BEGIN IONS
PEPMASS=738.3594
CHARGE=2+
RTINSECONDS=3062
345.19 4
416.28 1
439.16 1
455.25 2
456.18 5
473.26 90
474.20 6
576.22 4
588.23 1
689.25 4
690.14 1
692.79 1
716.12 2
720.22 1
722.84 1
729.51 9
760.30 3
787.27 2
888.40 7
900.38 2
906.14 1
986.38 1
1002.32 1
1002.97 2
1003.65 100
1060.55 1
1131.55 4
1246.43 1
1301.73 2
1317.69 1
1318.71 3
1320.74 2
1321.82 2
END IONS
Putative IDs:
1. (tmt)-DAC(cam)LAQDPNSR: very high, 99%
Modifications: a TMT 6/10/11-plex tag on the N-terminus and carbamidomethylation on C3
Chemical formula: C56[13C]4H99N18[15N]O22S
Calculated monoisotopic mass: 1474.7037 Da
Precursor error: +0.3 ppm
Matched intensity: 89%
Bonds covered: 6 of 10
Organism: Paratrimastix pyriformis
Peptide ends: one end was not made by the enzyme
Fragment ions:
473.26: y4
787.27: y7
900.38: y8
1131.55: y10
345.19: b1
576.22: b3
689.25: b4
760.30: b5
888.40: b6
1003.65: b7
456.18: y4-NH3
729.51: precursor-H2O 2+
474.20: y4 13C
690.14: b4 13C

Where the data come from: organism=Paratrimastix pyriformis. Recorded for this sample: material: cells; tmt channels: differential centrifugation subcellular fractions (LOPIT). The sample was digested using trypsin. The measurements used Orbitrap Fusion as the mass spectrometer and CID for fragmentation. MS2 resolution: low (0.5 m/z tolerance).